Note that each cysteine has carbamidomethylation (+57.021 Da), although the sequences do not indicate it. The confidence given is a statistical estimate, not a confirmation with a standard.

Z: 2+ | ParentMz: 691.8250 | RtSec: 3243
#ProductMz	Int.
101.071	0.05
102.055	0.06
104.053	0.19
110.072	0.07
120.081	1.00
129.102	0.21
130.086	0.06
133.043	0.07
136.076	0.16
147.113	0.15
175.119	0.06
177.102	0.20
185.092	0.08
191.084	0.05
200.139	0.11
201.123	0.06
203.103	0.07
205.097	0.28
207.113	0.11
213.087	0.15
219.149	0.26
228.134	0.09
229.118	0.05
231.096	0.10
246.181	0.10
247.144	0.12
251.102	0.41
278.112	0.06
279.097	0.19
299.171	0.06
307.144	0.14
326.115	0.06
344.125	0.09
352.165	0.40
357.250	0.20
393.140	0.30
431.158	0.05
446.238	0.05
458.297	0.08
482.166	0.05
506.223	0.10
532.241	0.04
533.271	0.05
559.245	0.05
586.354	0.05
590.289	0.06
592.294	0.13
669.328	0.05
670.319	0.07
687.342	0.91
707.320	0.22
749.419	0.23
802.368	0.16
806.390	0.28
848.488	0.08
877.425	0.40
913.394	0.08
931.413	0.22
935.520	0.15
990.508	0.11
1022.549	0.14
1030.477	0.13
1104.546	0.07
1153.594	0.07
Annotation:
147.113 y1 +K
246.181 y2 +V
592.294 y6
707.320 y7 +D
806.390 y8 +V
877.425 y9 +A
990.508 y10 +L
1104.546 y11 +N
279.097 b2 +DY
393.140 b3 +N
506.223 b4 +L
129.102 y1-H2O
130.086 y1-NH3
559.245 b5-H2O
251.102 a2
299.171 internal NLA
136.076 Imm-Y
Call: DYNLAVDSSGDVK, probability 99%
Mods: none
Calculated monoisotopic mass: 1381.6361 Da
Share of listed intensity explained: 30%
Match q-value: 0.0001
Source protein: FixW protein (GL50803_0023888, A8B3R0)
Neutral mass: 1381.635 Da
Further peaks fit a co-eluting peptide: ETMSSVYQTPLK (2+), giving b2 231.096, y3 357.250, y4 458.297, y5 586.354, y6 749.419, y7 848.488, y8 935.520, y9 1022.549, y10 1153.594

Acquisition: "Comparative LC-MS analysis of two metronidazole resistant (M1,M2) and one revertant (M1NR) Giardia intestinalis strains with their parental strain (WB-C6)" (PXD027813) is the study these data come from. Organism: Giardia lamblia ATCC 50803. The sample: material: trophozoite cells; medium: TYI-S-33; strain: WB-C6; genotype: parental, metronidazole sensitive. Proteolysis was carried out with trypsin. Acquired on Q Exactive Plus with HCD.